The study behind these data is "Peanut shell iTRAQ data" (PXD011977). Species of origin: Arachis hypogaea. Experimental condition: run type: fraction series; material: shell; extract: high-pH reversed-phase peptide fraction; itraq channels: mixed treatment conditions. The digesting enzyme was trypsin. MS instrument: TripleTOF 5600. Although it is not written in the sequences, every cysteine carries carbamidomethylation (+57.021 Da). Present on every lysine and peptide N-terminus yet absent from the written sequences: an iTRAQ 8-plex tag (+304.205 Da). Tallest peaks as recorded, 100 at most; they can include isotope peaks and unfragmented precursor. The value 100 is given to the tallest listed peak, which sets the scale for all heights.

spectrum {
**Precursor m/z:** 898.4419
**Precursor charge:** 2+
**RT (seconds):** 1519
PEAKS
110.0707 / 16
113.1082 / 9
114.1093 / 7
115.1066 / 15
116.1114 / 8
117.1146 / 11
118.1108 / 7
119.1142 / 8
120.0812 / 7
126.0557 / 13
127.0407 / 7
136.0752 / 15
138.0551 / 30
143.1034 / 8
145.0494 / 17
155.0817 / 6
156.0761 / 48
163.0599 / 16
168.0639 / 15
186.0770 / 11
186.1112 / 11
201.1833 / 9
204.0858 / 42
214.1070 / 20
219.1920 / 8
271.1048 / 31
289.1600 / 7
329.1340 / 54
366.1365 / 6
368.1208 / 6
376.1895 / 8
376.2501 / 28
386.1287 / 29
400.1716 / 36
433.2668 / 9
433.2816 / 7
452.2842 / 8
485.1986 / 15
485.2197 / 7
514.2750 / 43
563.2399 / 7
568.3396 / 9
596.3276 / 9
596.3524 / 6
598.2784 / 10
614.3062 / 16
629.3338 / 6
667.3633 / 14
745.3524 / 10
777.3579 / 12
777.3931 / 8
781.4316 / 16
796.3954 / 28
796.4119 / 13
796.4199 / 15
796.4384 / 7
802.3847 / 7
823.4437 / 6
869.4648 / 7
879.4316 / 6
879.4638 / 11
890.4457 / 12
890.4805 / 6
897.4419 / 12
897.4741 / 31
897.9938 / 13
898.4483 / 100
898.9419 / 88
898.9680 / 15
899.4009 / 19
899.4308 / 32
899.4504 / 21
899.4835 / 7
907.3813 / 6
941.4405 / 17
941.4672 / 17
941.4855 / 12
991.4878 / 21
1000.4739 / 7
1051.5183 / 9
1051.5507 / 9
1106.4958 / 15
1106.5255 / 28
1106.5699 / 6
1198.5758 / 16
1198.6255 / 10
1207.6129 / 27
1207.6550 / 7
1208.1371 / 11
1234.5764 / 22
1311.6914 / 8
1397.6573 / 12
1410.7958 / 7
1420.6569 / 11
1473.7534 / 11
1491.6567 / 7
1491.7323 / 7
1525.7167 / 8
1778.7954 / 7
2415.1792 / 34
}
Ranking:
1. AGYAETPGFLVDDH, 0.99
Mods: only the fixed ones; Chemical formula: C74[13C]7H118N19[15N]O26; Mass error: -2.2 ppm; Cleavages seen: 12 of 13; Residues whose order the peaks leave open: T6-P7
Annotated peaks:
- 156.0761: y1
- 271.1048: y2
- 386.1287: y3
- 485.1986: y4
- 598.2784: y5
- 745.3524: y6
- 802.3847: y7
- 1000.4739: y9
- 1420.6569: y13
- 376.2501: b1
- 433.2668: b2
- 596.3276: b3
- 667.3633: b4
- 796.4119: b5
- 1051.5507: b8
- 1198.6255: b9
- 1311.6914: b10
- 368.1208: y3-H2O
- 879.4638: b6-H2O
- 568.3396: a3
- 898.4483: p 2+
- 629.3338: internal PGFLVD
- 110.0707: immonium H
- 136.0752: immonium Y
- 113.1082: tag reporter
- 114.1093: tag reporter
- 115.1066: tag reporter
- 116.1114: tag reporter
- 117.1146: tag reporter
- 118.1108: tag reporter
- 119.1142: tag reporter
- 898.9419: p 2+ 13C